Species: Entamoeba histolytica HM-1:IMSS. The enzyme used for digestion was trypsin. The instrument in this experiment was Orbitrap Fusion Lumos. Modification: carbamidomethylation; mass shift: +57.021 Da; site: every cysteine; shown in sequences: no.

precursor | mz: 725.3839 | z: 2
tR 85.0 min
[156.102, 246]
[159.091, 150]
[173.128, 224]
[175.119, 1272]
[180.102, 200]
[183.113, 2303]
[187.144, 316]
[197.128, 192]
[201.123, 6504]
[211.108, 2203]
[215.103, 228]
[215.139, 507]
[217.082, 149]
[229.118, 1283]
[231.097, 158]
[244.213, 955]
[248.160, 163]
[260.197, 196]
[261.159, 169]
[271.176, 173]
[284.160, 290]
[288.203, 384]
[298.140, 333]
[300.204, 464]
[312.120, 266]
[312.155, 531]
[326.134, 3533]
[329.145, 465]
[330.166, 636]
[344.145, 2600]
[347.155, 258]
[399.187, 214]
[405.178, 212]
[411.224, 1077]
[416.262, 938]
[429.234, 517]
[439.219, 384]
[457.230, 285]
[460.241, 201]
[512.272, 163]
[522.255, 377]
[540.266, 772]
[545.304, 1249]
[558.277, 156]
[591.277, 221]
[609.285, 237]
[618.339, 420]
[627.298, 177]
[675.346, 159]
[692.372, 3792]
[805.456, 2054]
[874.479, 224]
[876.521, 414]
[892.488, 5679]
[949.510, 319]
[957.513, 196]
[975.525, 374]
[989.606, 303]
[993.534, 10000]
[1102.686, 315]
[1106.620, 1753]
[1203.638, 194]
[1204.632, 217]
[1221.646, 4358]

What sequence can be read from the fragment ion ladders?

With a charge of 2+, the precursor at m/z 725.3839 amounts to 1448.753 Da as a neutral molecule.

y ladder, starting at 19.018 for water plus a proton, read from the C-terminus:
y1 175.119: +156.101 = R
y2 288.203: +113.084 = L/I
y3 416.262: +128.059 = Q
y4 545.304: +129.042 = E
y5 692.372: +147.068 = F
y6 805.456: +113.084 = L/I
y7 892.488: +87.032 = S
y8 993.534: +101.046 = T
y9 1106.620: +113.086 = L/I
y10 1221.646: +115.026 = D
From the final y ion to the full peptide (MH+): 228.11 = possibly D + L/I, or E + V (order not shown)

b ladder, starting at 1.007 for a proton, read from the N-terminus:
b2 229.118: +228.111 = possibly D + L/I, or E + V, or M + P (order not shown)
b3 344.145: +115.027 = D
b4 457.230: +113.085 = L/I
b5 558.277: +101.047 = T

These steps get as far as (228.111 Da)DLTSLFEQLR, leaving the gaps open. Mass does not tell L from I, so L stands for either.

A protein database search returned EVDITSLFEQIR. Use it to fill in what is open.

EV accounts for the 228.111 gap (calc. 228.111).
Total: 1448.751 Da calculated, 1448.753 Da from the precursor.

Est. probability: 0.99
Assignments: y1 = 175.119; internal IT-CO = 187.144; internal IT-H2O = 197.128; a2 = 201.123; b2-H2O = 211.108; internal VD = 215.103; internal IT = 215.139; b2 = 229.118; internal LF = 261.159; y2-NH3 = 271.176; y2 = 288.203; internal DIT-H2O = 312.155; b3-H2O = 326.134; internal DIT = 330.166; b3 = 344.145; internal FEQ = 405.178; y3 = 416.262; a4 = 429.234; b4-H2O = 439.219; b4 = 457.230; b5-H2O = 540.266; y4 = 545.304; b5 = 558.277; b6-H2O = 627.298; y5-NH3 = 675.346; y5 = 692.372; y6 = 805.456; y7-H2O = 874.479; y7 = 892.488; y8-H2O = 975.525; y8 = 993.534; y9 = 1106.620; y10-H2O = 1203.638; y10-H2O isotope = 1204.632; y10 = 1221.646